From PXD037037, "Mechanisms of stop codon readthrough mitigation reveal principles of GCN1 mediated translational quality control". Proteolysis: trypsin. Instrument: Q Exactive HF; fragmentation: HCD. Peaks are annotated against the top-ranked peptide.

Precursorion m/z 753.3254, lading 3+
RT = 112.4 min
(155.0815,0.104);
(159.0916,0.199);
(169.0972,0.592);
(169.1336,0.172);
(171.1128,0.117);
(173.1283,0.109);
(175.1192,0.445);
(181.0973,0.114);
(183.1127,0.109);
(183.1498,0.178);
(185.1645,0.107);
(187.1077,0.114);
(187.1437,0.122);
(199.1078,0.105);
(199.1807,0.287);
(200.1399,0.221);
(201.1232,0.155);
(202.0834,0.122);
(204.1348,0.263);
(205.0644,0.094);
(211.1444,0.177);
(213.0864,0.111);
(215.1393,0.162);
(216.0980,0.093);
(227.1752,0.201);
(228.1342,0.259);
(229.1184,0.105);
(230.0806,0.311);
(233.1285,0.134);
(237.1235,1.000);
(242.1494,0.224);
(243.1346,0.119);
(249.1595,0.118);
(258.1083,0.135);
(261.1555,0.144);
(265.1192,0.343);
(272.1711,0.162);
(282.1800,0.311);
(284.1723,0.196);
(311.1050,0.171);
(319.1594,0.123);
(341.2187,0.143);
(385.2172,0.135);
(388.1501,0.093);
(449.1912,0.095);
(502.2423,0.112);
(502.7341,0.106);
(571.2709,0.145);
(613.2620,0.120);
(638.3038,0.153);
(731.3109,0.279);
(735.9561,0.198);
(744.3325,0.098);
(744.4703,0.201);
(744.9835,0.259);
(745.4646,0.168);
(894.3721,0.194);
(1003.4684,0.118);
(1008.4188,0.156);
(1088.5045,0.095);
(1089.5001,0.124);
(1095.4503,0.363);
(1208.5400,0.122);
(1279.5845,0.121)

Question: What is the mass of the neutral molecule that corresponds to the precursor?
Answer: That works out to 2256.954 Da: (m/z − 1.00728) × 3.

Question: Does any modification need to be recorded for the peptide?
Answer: Yes, namely oxidation on M4 and carbamidomethylation on C13.

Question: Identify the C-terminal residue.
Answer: Lysine, i.e. K.

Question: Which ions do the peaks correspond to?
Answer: a2 = 237.12 | b2 = 265.12 | y2 = 284.17 | y3 = 385.22 | y6 = 731.31 | y7 = 894.37 | y8 = 1008.42 | y9 = 1095.45 | y10 = 1208.54 | y11 = 1279.58

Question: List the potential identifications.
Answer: TYYM(ox)FQEALSNYC(cam)DATHK 0.99

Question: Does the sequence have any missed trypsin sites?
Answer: No.

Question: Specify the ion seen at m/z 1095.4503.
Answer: mz=1095.4503; ion=y9; description=the last 9 residues (SNYCDATHK), charge 1+

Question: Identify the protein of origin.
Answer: SH3 domain-containing protein (CELE_F49E2.2, A6ZJ46, Caenorhabditis elegans), residues 103 to 120.